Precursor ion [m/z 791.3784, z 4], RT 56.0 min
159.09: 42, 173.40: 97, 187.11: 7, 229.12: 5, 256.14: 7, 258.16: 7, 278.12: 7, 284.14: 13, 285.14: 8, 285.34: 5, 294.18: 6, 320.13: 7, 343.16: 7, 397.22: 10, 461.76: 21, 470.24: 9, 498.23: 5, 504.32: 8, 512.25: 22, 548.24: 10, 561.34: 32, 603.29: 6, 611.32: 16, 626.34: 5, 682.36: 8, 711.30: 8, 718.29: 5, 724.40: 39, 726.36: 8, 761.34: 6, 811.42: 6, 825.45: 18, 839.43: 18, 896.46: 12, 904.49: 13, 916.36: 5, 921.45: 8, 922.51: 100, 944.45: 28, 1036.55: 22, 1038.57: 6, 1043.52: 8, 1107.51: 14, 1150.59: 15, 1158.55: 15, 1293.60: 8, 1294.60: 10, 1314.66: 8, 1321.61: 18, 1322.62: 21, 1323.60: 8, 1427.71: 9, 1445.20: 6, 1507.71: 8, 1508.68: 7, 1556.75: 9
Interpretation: VN[+0.9840]PWIDLGFDYWVENYNNPTYGPLFK
Assignment confidence: 95%
Close rivals: none
Mass error: +1.1 ppm
Explained intensity: 68%
Order not fixed by the main ion series: V1-W4, N15-Y16, P23-L24, F25-K26
Peak assignments: 159.09 [W immonium], 187.11 [a(2)], 229.12 [internal ID], 256.14 [internal PW-CO], 278.12 [internal NY], 284.14 [internal PW], 294.18 [y(2)], 320.13 [internal GFD], 343.16 [internal VEN], 397.22 [internal PWI], 461.76 [y(8) 2+], 470.24 [a(4)], 498.23 [b(4)], 504.32 [y(4)], 512.25 [internal N[+0.9840]PWI], 561.34 [y(5)], 611.32 [b(5)], 682.36 [internal PWIDLG], 724.40 [y(6)], 726.36 [b(6)], 825.45 [y(7)], 839.43 [b(7)], 896.46 [b(8)], 904.49 [y(8)-H2O], 921.45 [y(15) 2+], 922.51 [y(8)], 1036.55 [y(9)], 1043.52 [b(9)], 1150.59 [y(10)], 1158.55 [b(10)], 1321.61 [b(11)], 1322.62 [b(11) isotope], 1427.71 [y(12)], 1507.71 [b(12)], 1556.75 [y(13)]

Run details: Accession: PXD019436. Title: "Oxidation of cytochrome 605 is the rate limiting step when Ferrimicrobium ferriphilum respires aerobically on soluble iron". The biological source of the sample is Ferrimicrobium acidiphilum DSM 19497. Recorded for this sample: run type: fraction series; strain: DSM 19497; material: cells; fraction: basic reverse phase fraction 04. The sample was digested using trypsin. Data were collected with HCD fragmentation on Orbitrap Fusion.